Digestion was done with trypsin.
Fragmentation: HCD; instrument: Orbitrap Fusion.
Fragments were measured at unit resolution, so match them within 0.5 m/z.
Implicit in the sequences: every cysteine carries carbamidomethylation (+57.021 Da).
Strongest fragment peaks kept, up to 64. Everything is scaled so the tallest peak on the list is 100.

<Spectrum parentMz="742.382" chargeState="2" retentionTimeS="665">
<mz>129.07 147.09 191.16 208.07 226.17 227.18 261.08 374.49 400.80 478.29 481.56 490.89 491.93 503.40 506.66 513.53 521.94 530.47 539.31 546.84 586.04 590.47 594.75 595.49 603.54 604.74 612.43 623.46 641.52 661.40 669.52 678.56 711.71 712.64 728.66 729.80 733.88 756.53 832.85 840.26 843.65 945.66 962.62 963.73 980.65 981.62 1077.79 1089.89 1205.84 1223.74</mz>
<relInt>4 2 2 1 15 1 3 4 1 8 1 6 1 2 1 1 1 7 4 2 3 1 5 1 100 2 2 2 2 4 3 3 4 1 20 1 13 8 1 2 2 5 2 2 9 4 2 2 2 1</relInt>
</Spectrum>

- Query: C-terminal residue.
  Lysine (K)

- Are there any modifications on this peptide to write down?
  No, none to report.

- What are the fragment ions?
  y(3) 374.49
y(8)^2+ 490.89
y(4) 503.40
y(10)^2+ 603.54
b(5)-H2O 623.46
b(11)^2+ 669.52
y(6)-NH3 711.71
y(6)-NH3 13C 712.64
y(6) 728.66
y(6) 13C 729.80
b(6) 756.53
y(8) 980.65
b(8) 981.62
b(10) 1223.74

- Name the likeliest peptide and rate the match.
  #1 YDPKHDPKELNK | 0.99

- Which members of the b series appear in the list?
  b6, b8, b10 and b11.

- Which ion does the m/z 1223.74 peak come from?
  Ion b(10) is the peak at m/z 1223.74: the first 10 residues (YDPKHDPKEL), charge 1+.

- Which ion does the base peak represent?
  The signal at m/z 603.54 corresponds to y(10)^2+, namely the last 10 residues (PKHDPKELNK), charge 2+.

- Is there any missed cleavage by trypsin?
  Cleavage was missed after K4 and K8, for a total of 2.